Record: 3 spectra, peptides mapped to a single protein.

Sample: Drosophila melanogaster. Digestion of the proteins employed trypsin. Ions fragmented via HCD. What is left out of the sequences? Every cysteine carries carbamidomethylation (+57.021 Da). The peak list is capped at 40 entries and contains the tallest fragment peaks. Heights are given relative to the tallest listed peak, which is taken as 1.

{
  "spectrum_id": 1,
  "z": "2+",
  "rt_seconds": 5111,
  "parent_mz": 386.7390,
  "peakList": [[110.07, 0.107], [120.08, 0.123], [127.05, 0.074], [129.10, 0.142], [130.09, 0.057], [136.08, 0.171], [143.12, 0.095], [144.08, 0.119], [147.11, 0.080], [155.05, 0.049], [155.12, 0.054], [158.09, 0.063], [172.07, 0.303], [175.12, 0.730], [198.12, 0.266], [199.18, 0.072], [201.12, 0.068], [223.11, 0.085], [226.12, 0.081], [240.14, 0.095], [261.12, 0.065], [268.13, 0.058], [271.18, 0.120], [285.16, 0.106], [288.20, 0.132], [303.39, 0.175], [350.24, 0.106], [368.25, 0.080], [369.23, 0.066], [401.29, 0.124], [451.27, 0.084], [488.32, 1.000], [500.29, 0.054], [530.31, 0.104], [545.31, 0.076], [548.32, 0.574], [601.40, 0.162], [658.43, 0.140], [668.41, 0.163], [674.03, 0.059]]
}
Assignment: NGISLLR
Probability correct: 99%
Identified fragments:
* 144.08 = a2
* 155.05 = b2-17
* 158.09 = y1-17
* 172.07 = b2
* 175.12 = y1
* 201.12 = internal IS
* 268.13 = b3-17
* 271.18 = y2-17
* 285.16 = b3
* 288.20 = y2
* 401.29 = y3
* 488.32 = y4
* 601.40 = y5
* 658.43 = y6

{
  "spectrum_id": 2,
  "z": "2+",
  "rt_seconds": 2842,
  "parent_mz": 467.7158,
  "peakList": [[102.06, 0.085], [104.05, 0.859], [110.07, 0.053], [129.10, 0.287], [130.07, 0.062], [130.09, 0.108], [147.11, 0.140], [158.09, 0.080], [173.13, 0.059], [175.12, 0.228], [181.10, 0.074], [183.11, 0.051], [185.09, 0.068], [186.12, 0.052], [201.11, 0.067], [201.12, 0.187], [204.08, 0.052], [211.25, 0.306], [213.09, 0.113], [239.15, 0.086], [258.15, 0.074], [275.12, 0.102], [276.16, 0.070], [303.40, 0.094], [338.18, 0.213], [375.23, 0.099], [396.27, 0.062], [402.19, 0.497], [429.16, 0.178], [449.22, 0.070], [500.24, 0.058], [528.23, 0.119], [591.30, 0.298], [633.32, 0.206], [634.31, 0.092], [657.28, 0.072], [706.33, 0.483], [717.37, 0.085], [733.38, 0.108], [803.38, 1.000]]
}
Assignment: MPDSEVEK
Probability correct: 99%
Identified fragments:
* 102.06 = E immonium
* 104.05 = M immonium
* 129.10 = y1-18
* 130.09 = y1-17
* 147.11 = y1
* 185.09 = internal PD-28
* 201.11 = a2
* 213.09 = internal PD
* 258.15 = y2-18
* 276.16 = y2
* 375.23 = y3
* 402.19 = y7(2+)
* 429.16 = internal PDSE
* 528.23 = internal PDSEV
* 591.30 = y5
* 657.28 = internal PDSEVE
* 706.33 = y6
* 803.38 = y7

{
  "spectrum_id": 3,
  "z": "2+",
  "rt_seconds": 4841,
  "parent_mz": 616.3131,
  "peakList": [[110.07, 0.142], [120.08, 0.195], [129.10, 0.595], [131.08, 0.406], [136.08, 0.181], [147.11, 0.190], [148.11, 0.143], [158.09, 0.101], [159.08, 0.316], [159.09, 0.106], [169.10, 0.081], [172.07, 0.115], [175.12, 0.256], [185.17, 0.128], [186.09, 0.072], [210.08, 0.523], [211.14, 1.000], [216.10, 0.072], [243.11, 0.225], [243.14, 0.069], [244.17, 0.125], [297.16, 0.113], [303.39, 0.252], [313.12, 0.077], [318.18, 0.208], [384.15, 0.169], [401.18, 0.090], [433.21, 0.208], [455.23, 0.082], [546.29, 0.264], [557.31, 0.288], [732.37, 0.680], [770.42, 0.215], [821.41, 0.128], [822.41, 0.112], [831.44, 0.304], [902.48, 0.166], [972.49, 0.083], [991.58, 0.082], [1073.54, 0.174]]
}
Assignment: SAGNAVWLDGNK
Probability correct: 90%
Identified fragments:
* 129.10 = y1-18
* 131.08 = a2
* 147.11 = y1
* 159.08 = b2
* 159.09 = W immonium
* 216.10 = b3
* 243.11 = internal AGN
* 313.12 = b4-17
* 318.18 = y3
* 384.15 = b5-17
* 401.18 = b5
* 433.21 = y4
* 546.29 = y5
* 732.37 = y6
* 831.44 = y7
* 902.48 = y8
* 1073.54 = y10

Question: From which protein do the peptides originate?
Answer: Tyrosine--tRNA ligase, mitochondrial (TyrRS-m, Q9W107).

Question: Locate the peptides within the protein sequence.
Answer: SAGNAVWLDGNK (274-285), MPDSEVEK (298-305), NGISLLR (446-452).

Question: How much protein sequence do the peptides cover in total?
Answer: Sequence coverage is 6% (27 of 464 residues).